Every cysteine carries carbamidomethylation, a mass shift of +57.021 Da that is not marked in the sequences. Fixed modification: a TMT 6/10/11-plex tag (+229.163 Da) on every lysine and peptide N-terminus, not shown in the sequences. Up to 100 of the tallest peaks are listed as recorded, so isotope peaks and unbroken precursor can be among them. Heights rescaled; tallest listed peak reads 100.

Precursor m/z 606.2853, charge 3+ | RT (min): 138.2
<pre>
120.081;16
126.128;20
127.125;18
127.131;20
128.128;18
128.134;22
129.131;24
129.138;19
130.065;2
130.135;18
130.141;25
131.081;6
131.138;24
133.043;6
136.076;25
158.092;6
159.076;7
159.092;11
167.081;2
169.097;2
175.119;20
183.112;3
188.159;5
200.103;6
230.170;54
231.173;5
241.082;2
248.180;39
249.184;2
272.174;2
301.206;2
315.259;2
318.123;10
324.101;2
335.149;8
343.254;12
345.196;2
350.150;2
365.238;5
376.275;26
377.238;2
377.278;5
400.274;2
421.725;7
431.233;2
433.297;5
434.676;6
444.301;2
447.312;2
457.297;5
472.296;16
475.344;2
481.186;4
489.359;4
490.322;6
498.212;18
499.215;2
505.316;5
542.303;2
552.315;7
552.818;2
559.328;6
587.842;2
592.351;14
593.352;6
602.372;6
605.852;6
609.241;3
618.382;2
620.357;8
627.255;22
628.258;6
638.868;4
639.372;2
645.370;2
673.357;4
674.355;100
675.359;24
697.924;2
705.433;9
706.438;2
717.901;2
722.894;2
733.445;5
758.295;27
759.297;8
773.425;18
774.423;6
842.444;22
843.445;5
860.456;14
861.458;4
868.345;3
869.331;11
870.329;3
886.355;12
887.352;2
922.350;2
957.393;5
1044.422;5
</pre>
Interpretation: LESDVSAQMEYCR (prob. 99%)
Calculated mass: 1815.8334 Da | Precursor mass error: +0.4 ppm | Matched intensity: 74% | Backbone bonds with an ion: 12 of 12 | From protein: Fibrinogen beta chain (FGB, P02675) | Position in protein: 212-224 | Species: Homo sapiens | Precursor neutral mass: 1815.834 Da | Order not shown by the fragments: none
Ion assignments: reporter (126.13), reporter (127.13), reporter (127.13), reporter (128.13), reporter (128.13), reporter (129.13), reporter (129.14), reporter (130.14), reporter (130.14), internal SA-CO (131.08), reporter (131.14), immonium C(cam) (133.04), immonium Y (136.08), y1-NH3 (158.09), internal SA (159.08), y1 (175.12), internal AQ (200.10), tag ion (230.17), tag ion iso1 (231.17), a1 (315.26), y2-NH3 (318.12), internal YC (324.10), y2 (335.15), b1 (343.25), y6-H2O++ (434.68), a2 (444.30), b2 (472.30), y3-NH3 (481.19), y3 (498.21), y3 iso1 (499.22), b3 (559.33), y4-H2O (609.24), y4 (627.26), y4 iso1 (628.26), b4 (674.36), b4 iso1 (675.36), y5 (758.30), y5 iso1 (759.30), b5 (773.43), b5 iso1 (774.42), b6-H2O (842.44), b6-H2O iso1 (843.45), b6 (860.46), b6 iso1 (861.46), y6-H2O (868.35), y6-NH3 (869.33), y6-NH3 iso1 (870.33), y6 (886.36), y6 iso1 (887.35), y7 (957.39), y8 (1044.42)

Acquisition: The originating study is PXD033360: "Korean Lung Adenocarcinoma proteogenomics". The sample derives from Homo sapiens. The sample: material: lung tissue; clinical group: never-smoker lung adenocarcinoma without EGFR or ALK alteration; extract: tryptic peptides, high-pH reversed-phase fraction, global proteome; fraction: 19. Enzyme: trypsin. Instrument: Q Exactive; fragmentation: HCD.